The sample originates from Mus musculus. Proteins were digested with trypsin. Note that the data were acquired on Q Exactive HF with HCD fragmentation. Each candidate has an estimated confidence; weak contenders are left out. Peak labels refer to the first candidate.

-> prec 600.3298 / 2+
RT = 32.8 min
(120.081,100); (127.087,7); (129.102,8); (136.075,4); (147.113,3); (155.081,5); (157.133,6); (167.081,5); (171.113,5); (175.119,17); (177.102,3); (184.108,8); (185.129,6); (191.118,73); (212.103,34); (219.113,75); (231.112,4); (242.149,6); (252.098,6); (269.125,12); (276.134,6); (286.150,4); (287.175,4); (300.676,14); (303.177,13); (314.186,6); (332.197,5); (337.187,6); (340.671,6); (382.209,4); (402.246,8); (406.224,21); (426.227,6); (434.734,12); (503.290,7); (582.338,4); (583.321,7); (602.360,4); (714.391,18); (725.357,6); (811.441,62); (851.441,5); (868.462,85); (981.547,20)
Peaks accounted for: y1 at 175.119, y2 at 303.177, y3 at 402.246, y4 at 503.290, y5^2 at 300.676, y6 at 714.391, y7 at 811.441, y7^2 at 406.224, y8 at 868.462, y8^2 at 434.734, y9 at 981.547, b2 at 219.113, b3 at 332.197, y2-17 at 286.150, y5-18 at 582.338, y5-17 at 583.321, y8-17 at 851.441, y8-17^2 at 426.227, b3-18 at 314.186, a2 at 191.118, int. GP-28 at 127.087, int. GP at 155.081, int. AL-28 at 157.133, int. LG at 171.113, int. PN-28 at 184.108, int. AL at 185.129, int. PN at 212.103, int. ALG at 242.149, int. GPN at 269.125, int. LGPN at 382.209, immonium F at 120.081
Best candidate: FALGPNPTVQR, 0.99
Monoisotopic mass: 1198.6459 Da | Mass error: -0.7 ppm | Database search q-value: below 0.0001 | Source protein: Cadherin-16 (Cdh16, O88338) | Protein positions: 706-716 | Organism: Mus musculus